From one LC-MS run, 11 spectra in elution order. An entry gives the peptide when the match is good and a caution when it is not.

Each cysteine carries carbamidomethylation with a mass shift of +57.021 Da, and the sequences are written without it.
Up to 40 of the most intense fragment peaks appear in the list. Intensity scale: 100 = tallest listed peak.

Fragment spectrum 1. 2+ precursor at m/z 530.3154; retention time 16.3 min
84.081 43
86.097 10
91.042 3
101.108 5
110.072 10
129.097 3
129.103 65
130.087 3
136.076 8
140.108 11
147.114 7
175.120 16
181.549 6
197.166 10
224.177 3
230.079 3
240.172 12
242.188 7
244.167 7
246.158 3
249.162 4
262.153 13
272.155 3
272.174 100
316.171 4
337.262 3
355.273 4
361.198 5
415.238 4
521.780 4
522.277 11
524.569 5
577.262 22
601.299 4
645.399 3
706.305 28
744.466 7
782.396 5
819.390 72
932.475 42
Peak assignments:
84.081: Imm-K-NH3
101.108: Imm-K
129.103: y1-H2O
130.087: y1-NH3
147.114: y1
244.167: y2
316.171: b2
415.238: b3
645.399: y6
744.466: y7
Best hit: K[Propionyl]MVATTKPK
Chance of being right: 0.40
Lower-ranked matches: none close

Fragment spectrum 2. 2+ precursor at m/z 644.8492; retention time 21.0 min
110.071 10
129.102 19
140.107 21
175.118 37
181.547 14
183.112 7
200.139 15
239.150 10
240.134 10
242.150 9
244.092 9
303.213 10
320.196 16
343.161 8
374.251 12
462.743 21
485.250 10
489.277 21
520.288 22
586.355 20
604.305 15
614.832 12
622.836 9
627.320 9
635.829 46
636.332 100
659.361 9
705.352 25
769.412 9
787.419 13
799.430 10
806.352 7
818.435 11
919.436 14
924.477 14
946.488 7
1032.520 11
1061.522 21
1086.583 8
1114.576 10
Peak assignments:
110.071: Imm-H
175.118: y1
320.196: a2
462.743: y7-NH3++
485.250: b3
520.288: y4
636.332: precursor-NH3++
659.361: y5-NH3
769.412: b5
787.419: y6-NH3
924.477: y7-NH3
1086.583: a8
1114.576: b8
Best hit: K[Propionyl]YHQRPTFR
Chance of being right: 0.40
Lower-ranked matches: none close

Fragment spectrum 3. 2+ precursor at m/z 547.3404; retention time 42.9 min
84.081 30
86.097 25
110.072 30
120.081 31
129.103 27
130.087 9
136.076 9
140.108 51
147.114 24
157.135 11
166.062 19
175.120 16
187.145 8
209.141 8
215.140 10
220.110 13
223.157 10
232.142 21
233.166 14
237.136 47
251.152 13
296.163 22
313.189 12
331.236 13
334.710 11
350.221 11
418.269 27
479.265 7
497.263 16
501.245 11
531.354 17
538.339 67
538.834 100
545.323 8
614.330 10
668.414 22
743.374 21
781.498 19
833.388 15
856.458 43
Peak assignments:
84.081: Imm-K-NH3
86.097: Imm-L/I
110.072: Imm-H
129.103: y1-H2O
130.087: y1-NH3
147.114: y1
223.157: int(IH-CO)
251.152: int(IH)
296.163: b2-NH3
313.189: b2
331.236: y2
334.710: y5++
418.269: y3
531.354: y4
538.339: precursor-H2O++
538.834: precursor-NH3++
545.323: b4-H2O
668.414: y5
781.498: y6
Best hit: QK[Propionyl]IHISK[Propionyl]K
Chance of being right: 0.90
Lower-ranked matches: none close

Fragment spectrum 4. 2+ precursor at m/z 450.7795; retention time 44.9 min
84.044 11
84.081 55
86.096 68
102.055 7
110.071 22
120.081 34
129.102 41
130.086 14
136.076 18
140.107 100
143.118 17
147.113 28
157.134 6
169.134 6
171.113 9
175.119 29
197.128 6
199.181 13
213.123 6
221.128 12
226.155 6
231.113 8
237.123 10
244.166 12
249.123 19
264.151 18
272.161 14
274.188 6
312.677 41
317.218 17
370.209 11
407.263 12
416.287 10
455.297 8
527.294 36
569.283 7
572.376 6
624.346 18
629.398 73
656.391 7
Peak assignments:
84.081: Imm-K-NH3
86.096: Imm-L/I
129.102: y1-H2O
130.086: y1-NH3
147.113: y1
244.166: a2
272.161: b2
317.218: y3
407.263: y8++
416.287: y4
572.376: y6
629.398: y7
Best hit: SK[Propionyl]GGVVGIK
Chance of being right: 0.90
Lower-ranked matches: none close

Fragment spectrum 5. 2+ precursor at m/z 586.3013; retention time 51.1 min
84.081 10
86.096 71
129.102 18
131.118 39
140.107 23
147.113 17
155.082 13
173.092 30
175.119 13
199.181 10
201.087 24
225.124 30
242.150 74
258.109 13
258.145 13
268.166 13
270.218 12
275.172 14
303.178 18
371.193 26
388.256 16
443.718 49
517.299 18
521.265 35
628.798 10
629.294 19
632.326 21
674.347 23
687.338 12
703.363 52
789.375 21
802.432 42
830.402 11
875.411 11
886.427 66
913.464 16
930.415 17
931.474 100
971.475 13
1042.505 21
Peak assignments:
86.096: Imm-L/I
155.082: b2-H2O
173.092: b2
175.119: y1
268.166: b3-H2O
371.193: int(ADK[Propionyl])
443.718: y7++
674.347: y5
789.375: y6
886.427: y7
Best hit: ATLPDADK[Propionyl]ER
Chance of being right: 0.85
Lower-ranked matches: none close

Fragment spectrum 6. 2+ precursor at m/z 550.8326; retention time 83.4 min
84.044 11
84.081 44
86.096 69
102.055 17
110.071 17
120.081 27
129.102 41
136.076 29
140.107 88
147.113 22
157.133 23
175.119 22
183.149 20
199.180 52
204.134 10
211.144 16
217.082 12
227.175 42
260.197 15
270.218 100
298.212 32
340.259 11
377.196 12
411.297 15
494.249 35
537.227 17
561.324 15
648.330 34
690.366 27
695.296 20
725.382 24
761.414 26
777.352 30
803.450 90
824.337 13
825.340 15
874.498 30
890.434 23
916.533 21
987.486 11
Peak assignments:
84.044: Imm-E-H2O
84.081: Imm-K-NH3
86.096: Imm-L/I
102.055: Imm-E
129.102: y1-H2O
147.113: y1
157.133: a1
260.197: y2
270.218: a2
298.212: b2
411.297: b3
561.324: y5
690.366: y6
803.450: y7
916.533: y8
Best hit: K[Propionyl]LLEATELK
Chance of being right: 0.90
Lower-ranked matches: none close

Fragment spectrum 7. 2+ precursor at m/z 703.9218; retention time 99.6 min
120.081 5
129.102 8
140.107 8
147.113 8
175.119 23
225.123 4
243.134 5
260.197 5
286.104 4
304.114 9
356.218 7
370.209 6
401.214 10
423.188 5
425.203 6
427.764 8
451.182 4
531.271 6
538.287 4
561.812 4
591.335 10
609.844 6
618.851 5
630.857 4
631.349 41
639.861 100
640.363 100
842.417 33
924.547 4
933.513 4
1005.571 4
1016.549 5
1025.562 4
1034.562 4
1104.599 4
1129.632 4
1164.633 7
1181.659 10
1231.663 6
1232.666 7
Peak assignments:
129.102: y1-H2O
147.113: y1
260.197: y2
370.209: b3
924.547: y8
933.513: b8
1016.549: b9-H2O
1034.562: b9
1129.632: b10-H2O
Best hit: ANK[Propionyl]LDHVVTIIK
Chance of being right: 0.35
Lower-ranked matches: none close

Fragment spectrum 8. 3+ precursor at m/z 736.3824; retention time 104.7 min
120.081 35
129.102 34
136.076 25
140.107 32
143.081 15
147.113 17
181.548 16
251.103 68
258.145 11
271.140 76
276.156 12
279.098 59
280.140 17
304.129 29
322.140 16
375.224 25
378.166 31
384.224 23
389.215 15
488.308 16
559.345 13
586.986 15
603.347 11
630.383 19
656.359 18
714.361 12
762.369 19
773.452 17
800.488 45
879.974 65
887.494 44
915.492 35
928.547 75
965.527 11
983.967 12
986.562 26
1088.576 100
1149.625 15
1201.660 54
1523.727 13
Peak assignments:
120.081: Imm-F
129.102: y1-H2O
136.076: Imm-Y
147.113: y1
251.103: a2
279.098: b2
378.166: b3
879.974: y15++
915.492: y16++
Best hit: DYVAPTANLDQK[Propionyl]DKQFVAK
Chance of being right: 0.20
Lower-ranked matches: DYVAPTANLDQKDK[Propionyl]QFVAK [0.15]

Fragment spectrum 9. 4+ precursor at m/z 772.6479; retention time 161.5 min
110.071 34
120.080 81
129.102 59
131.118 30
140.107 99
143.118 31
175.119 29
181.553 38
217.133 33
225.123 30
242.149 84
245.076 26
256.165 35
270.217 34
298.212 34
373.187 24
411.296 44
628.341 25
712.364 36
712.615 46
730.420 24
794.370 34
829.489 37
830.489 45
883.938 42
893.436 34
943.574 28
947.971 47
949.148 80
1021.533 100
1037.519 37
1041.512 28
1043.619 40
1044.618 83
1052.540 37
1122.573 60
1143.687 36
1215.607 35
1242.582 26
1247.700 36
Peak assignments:
110.071: Imm-H
120.080: Imm-F
129.102: y1-H2O
225.123: b2-NH3
242.149: b2
373.187: int(QPF)
947.971: y17++
949.148: y25+++
1052.540: y9
1215.607: y10
Best hit: IQPFQNLTLHPASSSLHYSLQLFEGMK as its M+1 isotope
Chance of being right: 0.35
Lower-ranked matches: IQPFQN[Deamidated]LTLHPASSSLHYSLQLFEGMK [0.20]

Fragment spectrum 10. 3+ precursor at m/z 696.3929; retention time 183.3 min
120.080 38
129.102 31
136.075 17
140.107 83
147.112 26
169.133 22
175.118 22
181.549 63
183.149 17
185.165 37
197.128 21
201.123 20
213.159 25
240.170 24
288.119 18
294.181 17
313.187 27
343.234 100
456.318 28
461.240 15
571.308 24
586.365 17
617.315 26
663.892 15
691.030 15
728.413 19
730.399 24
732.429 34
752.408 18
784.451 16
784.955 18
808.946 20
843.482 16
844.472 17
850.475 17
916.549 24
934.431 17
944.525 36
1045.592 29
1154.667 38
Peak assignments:
120.080: Imm-F
129.102: y1-H2O
147.112: y1
185.165: a2
213.159: b2
288.119: int(SEA)
343.234: y3
456.318: y4
461.240: int(EK[Propionyl]F)
571.308: b6
732.429: y6
916.549: y7
1045.592: y8
Best hit: VLSEAAISASLEK[Propionyl]FEIPVK
Chance of being right: 0.40
Lower-ranked matches: none close

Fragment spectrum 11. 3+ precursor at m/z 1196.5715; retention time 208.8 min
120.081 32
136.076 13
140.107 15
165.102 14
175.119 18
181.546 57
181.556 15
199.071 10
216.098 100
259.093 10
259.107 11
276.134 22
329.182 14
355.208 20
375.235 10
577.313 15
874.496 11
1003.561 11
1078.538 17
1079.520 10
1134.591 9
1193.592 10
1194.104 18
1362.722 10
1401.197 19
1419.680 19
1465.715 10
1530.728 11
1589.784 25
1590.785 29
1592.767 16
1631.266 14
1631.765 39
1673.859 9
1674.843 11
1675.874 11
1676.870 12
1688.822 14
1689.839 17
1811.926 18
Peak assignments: none made
Best hit: no peptide assigned

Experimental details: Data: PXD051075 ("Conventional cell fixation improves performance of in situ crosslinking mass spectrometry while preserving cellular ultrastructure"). Species listed for the study: Escherichia coli and Homo sapiens. Experimental condition: strain: A549; material: cells; treatment: 4% formaldehyde fixation; dose: 1 mM labeling reagent; time: 30 min labeling; medium: Ham's F-12K with 10% FBS. Protease for the digest: trypsin. Recorded with HCD fragmentation (instrument: Orbitrap Eclipse).